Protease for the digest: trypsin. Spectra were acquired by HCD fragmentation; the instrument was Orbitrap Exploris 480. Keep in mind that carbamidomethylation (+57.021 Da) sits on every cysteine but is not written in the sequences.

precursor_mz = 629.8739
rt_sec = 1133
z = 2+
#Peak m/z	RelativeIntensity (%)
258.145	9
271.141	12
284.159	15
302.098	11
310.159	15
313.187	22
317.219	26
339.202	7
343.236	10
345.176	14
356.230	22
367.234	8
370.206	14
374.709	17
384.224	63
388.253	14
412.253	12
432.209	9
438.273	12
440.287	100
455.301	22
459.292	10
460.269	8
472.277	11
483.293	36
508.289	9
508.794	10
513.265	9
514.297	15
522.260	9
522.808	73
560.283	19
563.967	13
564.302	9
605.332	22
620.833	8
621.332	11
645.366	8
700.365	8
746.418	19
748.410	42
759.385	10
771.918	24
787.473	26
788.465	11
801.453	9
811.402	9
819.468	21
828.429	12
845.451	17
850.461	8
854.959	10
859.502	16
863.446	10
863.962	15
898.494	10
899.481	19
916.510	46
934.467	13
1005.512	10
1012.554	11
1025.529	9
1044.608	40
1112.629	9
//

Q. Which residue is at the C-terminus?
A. K (lysine).

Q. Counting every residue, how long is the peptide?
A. The peptide has 11 residues.

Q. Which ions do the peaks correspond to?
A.
* 440.29 = y4+
* 787.47 = y7+ +TFV
* 1044.61 = y9+ +KE
* 522.81 = y9++
* 343.24 = b3+ +TIK
* 472.28 = b4+ +E
* 819.47 = b7+ +TFV
* 916.51 = b8+ +P
* 1112.63 = b10+ +PV
* 514.30 = y9-NH3++
* 801.45 = b7-H2O+
* 898.49 = b8-H2O+
* 899.48 = b8-NH3+

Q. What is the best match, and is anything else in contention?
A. TIKETFVPPVK (99%)

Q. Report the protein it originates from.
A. L-glutamate gamma-semialdehyde dehydrogenase (BHS09_29475, A0AAE6G4I2), residues 526 to 536 (other genes whose proteins hold it: 1).